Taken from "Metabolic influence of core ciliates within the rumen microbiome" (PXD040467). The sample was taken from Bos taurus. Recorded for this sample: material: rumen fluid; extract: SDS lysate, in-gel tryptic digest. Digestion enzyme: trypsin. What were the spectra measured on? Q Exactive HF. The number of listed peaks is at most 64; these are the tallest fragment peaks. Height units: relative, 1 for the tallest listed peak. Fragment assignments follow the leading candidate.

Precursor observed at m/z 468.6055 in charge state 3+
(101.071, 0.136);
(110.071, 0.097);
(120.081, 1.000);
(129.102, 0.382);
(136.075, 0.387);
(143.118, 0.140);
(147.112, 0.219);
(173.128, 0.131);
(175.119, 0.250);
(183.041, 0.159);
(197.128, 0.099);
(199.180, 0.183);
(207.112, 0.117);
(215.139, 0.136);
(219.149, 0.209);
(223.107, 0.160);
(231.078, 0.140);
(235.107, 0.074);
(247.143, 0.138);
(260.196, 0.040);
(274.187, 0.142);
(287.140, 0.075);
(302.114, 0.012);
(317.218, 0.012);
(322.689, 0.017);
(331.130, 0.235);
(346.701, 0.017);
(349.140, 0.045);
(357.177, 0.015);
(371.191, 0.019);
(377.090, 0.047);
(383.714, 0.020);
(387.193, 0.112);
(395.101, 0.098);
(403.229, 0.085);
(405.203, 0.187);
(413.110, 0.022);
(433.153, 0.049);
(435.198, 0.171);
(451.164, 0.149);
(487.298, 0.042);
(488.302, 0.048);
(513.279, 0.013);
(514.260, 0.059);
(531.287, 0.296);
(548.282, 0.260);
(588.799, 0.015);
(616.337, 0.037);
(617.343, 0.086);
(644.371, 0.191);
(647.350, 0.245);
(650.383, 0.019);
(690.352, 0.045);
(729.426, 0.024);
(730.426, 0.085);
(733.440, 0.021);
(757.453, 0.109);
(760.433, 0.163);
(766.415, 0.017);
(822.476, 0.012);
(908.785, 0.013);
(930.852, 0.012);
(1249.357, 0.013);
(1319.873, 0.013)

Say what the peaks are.
* 136.075 = imm(Y)
* 531.287 = y4
* 548.282 = b4
* 175.119 = y1
* 647.350 = b5
* 644.371 = y5
* 435.198 = b3
* 760.433 = b6
* 274.187 = y2
* 101.071 = imm(Q)
* 757.453 = y6
* 403.229 = y3
* 514.260 = y4-NH3
* 371.191 = internal IQE
* 322.689 = y5²⁺
* 357.177 = internal QEV
* 513.279 = y4-H2O

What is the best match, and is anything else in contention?
RYDIVLIQEVR
Confidence: high
Other contenders: nothing close

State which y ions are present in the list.
y1, y2, y3, y4, y5 and y6.

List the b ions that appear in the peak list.
b3, b4, b5 and b6.

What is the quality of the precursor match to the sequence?
Calc. m/z 468.6050, error +1.0 ppm.